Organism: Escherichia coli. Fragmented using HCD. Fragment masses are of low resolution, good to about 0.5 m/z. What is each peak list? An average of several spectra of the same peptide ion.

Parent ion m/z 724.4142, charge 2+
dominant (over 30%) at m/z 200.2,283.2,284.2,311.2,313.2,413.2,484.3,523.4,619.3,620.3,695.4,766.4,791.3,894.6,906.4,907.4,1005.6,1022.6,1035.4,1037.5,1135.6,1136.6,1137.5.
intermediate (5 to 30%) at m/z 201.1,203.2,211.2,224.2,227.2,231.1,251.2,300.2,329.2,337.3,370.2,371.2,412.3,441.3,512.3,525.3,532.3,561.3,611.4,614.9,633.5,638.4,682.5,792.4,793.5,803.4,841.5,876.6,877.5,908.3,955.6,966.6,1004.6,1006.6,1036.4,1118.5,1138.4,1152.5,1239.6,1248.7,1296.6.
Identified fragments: y3 at 337.3, y5 at 523.4, y6 at 638.4, y7 at 695.4, y8 at 766.4, y9 at 894.6, y10 at 1022.6, y11 at 1135.6, y12 at 1248.7, b2 at 200.2, b3 at 313.2, b6 at 682.5, y9-H2O at 876.6, y9-NH3 at 877.5, y10-H2O at 1004.6
Candidates, best first:
- AQIIQQAGN(+0.98)SVL(+6.02)AK - 99%
Elemental formula: C56[13C]6H108N18O21
Calculated monoisotopic mass: 1446.8138 Da